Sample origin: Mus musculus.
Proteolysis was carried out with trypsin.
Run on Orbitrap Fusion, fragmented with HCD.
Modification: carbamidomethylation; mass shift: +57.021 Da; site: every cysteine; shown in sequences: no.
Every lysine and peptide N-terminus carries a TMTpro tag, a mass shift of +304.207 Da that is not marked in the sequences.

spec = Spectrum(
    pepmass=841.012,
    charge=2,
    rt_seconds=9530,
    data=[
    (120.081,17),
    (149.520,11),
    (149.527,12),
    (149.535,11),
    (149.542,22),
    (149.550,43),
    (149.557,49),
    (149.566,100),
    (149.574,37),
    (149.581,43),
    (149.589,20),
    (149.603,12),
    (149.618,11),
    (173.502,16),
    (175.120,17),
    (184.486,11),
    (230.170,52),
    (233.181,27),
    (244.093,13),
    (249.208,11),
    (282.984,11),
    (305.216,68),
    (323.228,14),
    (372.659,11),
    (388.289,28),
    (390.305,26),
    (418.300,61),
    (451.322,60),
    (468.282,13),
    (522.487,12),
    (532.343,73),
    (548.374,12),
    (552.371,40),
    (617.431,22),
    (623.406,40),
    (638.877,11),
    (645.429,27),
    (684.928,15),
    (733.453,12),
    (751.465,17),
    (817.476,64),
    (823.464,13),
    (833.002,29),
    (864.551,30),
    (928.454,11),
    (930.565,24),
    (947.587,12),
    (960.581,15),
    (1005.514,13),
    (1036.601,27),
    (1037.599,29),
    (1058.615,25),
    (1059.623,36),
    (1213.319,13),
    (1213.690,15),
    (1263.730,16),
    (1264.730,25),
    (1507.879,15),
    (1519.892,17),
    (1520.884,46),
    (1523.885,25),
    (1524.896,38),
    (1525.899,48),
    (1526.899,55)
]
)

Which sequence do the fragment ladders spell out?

Precursor m/z = 841.012, charge = 2+, neutral mass = 1680.009 Da.

y fragments, read from the C-terminus, starting with one water and one proton (19.018):
y1 451.322: +432.304 = K(+304.21)
y2 552.371: +101.049 = T
y3 623.406: +71.035 = A
y4 751.465: +128.059 = Q
y5 864.551: +113.086 = L/I
y7 1036.601: +172.050 = a gap, perhaps D + G
y9 1263.730: +227.129 = a gap, perhaps A + R, or L/I + N, or Q + V
MH+ - last y ion: 417.29 = L/I with the terminal +304.21

Reading the b ions from the N-terminus, with a proton (1.007) as the start:
b1 418.300: +417.293 = L/I with the terminal +304.21
b2 532.343: +114.043 = N
b3 645.429: +113.086 = L/I
b5 817.476: +172.047 = a gap, perhaps D + G
b6 930.565: +113.089 = L/I
b7 1058.615: +128.050 = Q
Last b ion to whole peptide (MH+, less water): 604.39 = a stretch of undetermined residues

So far the sequence reads LNL(172.047 Da)LQATK, with masses in place of the unread parts. Read L as L or I.

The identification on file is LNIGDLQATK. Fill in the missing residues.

GD accounts for the 172.047 gap (calc. 172.048).
The whole peptide comes to 1680.007 Da, against 1680.009 measured.

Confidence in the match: confident
What each peak is:
- cleaved tag, 305.216
- a1, 390.305
- b1, 418.300
- y1, 451.322
- b2, 532.343
- y2, 552.371
- a3, 617.431
- y3, 623.406
- b3, 645.429
- y4-H2O, 733.453
- y4, 751.465
- b5, 817.476
- y5, 864.551
- b6, 930.565
- y7, 1036.601
- y7 13C, 1037.599
- b7, 1058.615
- b9-NH3, 1213.690
- y9, 1263.730